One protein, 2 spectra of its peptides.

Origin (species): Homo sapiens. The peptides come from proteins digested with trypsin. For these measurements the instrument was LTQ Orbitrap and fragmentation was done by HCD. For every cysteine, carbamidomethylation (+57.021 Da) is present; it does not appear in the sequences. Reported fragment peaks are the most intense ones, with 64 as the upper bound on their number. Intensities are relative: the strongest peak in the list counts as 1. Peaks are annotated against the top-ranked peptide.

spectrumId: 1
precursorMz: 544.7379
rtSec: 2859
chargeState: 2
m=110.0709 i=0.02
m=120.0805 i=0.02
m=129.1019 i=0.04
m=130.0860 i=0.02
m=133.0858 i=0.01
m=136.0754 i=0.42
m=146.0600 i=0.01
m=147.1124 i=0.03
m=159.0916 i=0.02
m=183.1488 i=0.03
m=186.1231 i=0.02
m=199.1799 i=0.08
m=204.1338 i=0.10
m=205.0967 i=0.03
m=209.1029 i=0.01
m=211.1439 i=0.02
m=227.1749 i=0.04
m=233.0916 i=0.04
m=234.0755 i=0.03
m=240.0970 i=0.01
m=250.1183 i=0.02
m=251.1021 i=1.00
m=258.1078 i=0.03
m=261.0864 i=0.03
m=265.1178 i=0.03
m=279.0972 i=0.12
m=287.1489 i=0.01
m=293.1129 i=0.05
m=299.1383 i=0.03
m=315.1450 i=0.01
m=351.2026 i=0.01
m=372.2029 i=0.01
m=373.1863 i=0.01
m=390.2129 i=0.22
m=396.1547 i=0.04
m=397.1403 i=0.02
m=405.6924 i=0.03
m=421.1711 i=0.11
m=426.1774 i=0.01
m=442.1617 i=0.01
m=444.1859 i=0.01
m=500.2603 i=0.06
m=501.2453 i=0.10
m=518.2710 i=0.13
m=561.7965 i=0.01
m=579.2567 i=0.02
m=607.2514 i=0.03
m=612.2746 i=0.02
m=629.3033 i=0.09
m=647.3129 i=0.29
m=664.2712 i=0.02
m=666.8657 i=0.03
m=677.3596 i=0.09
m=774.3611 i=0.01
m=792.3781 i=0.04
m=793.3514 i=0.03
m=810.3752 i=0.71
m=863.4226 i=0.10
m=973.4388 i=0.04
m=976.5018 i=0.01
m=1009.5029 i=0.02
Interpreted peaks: [(251.1021, "a2"), (810.3752, "y6"), (136.0754, "imm. Y"), (647.3129, "y5"), (390.2129, "y3"), (518.2710, "y4"), (279.0972, "b2"), (421.1711, "int. YEQ"), (501.2453, "y4-NH3"), (204.1338, "y2"), (629.3033, "y5-H2O"), (500.2603, "y4-H2O"), (293.1129, "int. YE"), (129.1019, "y1-H2O"), (973.4388, "y7"), (405.6924, "y6++"), (147.1124, "y1"), (265.1178, "int. YE-CO"), (261.0864, "b2-H2O"), (607.2514, "int. YEQW"), (793.3514, "y6-NH3"), (258.1078, "int. EQ"), (159.0916, "imm. W"), (186.1231, "y2-H2O"), (130.0860, "y1-NH3"), (442.1617, "b3"), (315.1450, "int. QW"), (240.0970, "int. EQ-H2O"), (373.1863, "y3-NH3"), (426.1774, "int. EQW-H2O"), (287.1489, "int. QW-CO"), (372.2029, "y3-H2O"), (444.1859, "int. EQW")]
Sequence: N[+0.9840]YYEQWGK
Reliability: 99%

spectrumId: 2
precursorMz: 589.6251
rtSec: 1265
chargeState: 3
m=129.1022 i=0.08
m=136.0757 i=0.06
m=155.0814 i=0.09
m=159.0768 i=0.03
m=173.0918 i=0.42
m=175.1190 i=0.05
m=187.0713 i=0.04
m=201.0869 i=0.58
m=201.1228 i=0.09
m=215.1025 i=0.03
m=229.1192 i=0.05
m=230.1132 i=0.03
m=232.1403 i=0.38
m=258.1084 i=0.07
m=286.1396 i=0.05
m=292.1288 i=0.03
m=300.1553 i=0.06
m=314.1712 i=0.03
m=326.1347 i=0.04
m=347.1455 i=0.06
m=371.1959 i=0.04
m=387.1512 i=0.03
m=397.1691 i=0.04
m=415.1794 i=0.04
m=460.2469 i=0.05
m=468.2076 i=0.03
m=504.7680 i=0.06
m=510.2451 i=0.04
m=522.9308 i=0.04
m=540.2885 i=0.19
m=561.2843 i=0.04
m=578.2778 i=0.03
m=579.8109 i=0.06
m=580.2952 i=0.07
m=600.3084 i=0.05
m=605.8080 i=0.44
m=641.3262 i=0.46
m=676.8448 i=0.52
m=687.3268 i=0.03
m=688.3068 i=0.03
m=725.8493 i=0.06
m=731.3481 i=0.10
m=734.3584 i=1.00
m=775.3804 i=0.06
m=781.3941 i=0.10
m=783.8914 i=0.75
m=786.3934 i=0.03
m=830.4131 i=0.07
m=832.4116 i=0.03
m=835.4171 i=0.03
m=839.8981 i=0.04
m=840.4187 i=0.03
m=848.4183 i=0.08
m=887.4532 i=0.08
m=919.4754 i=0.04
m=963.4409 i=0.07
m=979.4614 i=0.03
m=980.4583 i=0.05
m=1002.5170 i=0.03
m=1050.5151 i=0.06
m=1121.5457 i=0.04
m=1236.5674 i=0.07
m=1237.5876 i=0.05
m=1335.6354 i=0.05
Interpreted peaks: [(734.3584, "y14++"), (783.8914, "y15++"), (201.0869, "b2"), (676.8448, "y13++"), (641.3262, "y12++"), (605.8080, "y11++"), (173.0918, "a2"), (232.1403, "y2"), (540.2885, "y10++"), (781.3941, "y7"), (201.1228, "int. SI"), (848.4183, "y16++"), (258.1084, "int. DAA"), (300.1553, "b3"), (775.3804, "y15-NH3++"), (725.8493, "y14-NH3++"), (504.7680, "y9++"), (175.1190, "y1"), (229.1192, "int. EV"), (286.1396, "int. VDA"), (460.2469, "y4"), (187.0713, "int. DA"), (839.8981, "y16-NH3++"), (919.4754, "y8-H2O"), (415.1794, "b4"), (522.9308, "y15+++"), (397.1691, "b4-H2O"), (159.0768, "int. DA-CO"), (215.1025, "int. VD"), (468.2076, "b5-H2O")]
Sequence: AEVDAAMAARPHSIDGR
Reliability: 99%

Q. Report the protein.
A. Heterogeneous nuclear ribonucleoproteins A2/B1 (HNRNPA2B1, P22626).

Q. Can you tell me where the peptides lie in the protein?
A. NYYEQWGK (39-46), AEVDAAMAARPHSIDGR (73-89).

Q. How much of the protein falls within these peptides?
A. 25 of its 353 residues (7%).